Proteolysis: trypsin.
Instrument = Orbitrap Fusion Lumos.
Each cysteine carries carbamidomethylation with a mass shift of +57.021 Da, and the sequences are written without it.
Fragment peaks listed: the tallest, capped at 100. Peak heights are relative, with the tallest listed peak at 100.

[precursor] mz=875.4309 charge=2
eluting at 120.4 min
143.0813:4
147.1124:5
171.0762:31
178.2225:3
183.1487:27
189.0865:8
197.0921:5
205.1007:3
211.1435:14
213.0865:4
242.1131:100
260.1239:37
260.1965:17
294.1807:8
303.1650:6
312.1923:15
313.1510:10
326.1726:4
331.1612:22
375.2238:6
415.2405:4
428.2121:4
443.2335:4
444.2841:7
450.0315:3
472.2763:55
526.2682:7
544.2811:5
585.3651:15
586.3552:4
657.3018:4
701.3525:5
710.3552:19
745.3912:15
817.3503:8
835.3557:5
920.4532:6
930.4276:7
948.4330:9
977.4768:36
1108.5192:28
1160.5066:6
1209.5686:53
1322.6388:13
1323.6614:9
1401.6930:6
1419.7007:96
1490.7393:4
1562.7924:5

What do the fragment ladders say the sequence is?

The precursor ion (m/z 875.4309, charge 2+) has a neutral mass of 1748.847 Da.

Reading from the C-terminal end, the y series starts at water plus a proton (19.018):
y1 147.1124: +128.0946 = K
y2 260.1965: +113.0841 = L/I
y3 375.2238: +115.0273 = D
y4 472.2763: +97.0525 = P
y5 585.3651: +113.0888 = L/I
y6 745.3912: +160.0261 = C(+57.02)
y8 977.4768: +232.0856 = a gap that could be M + T
y9 1108.5192: +131.0424 = M
y10 1209.5686: +101.0494 = T
y11 1322.6388: +113.0702 = L/I
y12 1419.7007: +97.0619 = P
y13 1490.7393: +71.0386 = A
From the end of the y ladder to the whole peptide (MH+): 259.12 = a gap that could be C(+57.02) + V, or M + Q

Start at 1.007 (a proton) and follow the b series from the N-terminus:
b2 189.0865: +188.0792 = a gap that could be G + M, or S + T
b3 260.1239: +71.0374 = A
b4 331.1612: +71.0373 = A
b5 428.2121: +97.0509 = P

What the steps support is <188.0792>AAPLTM<232.0856>CLPDLK; they leave the rest open. Mass does not tell L from I, so L stands for either.

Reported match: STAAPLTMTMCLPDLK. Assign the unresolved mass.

188.0792 = ST (calculated 188.080)
232.0856 = TM (calculated 232.088)
Its calculated mass is 1748.851 Da, and the precursor gives 1748.847.

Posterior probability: 0.99
Identified fragments:
internal AA	143.0813
y1	147.1124
b2-18	171.0762
internal PL-28	183.1487
b2	189.0865
internal PL	211.1435
internal PD	213.0865
b3-18	242.1131
b3	260.1239
y2	260.1965
internal PLT-18	294.1807
a4	303.1650
internal PLT	312.1923
b4-18	313.1510
internal LPD	326.1726
b4	331.1612
y3	375.2238
b5	428.2121
internal PLTM	443.2335
y4	472.2763
internal PLTMT	544.2811
y5	585.3651
y12-18^2	701.3525
y12^2	710.3552
y6	745.3912
y8	977.4768
y9	1108.5192
y10	1209.5686
y11	1322.6388
y12-18	1401.6930
y12	1419.7007
y13	1490.7393